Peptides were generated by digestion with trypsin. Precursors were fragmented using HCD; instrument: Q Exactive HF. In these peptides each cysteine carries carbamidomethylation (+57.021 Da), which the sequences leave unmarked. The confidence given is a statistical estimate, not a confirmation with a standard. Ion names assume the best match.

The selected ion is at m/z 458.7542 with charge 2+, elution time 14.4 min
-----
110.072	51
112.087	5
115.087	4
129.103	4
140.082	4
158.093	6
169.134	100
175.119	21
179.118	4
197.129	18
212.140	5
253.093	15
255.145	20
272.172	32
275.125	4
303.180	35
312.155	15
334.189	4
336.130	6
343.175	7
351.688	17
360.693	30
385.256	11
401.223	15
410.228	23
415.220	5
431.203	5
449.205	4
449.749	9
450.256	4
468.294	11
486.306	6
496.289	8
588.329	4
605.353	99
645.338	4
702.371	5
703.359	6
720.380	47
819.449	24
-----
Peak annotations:
m/z 272.172: y2
m/z 819.449: y6
m/z 410.228: y6++
m/z 175.119: y1
m/z 255.145: y2-NH3
m/z 401.223: y6-H2O++
m/z 385.256: y3
m/z 449.749: precursor-H2O++
m/z 158.093: y1-NH3
m/z 112.087: R-NH3 immonium
m/z 645.338: b5
Peptide call: PDRYLPR [weak, 60%]; PVRYEPR [very weak, 5%]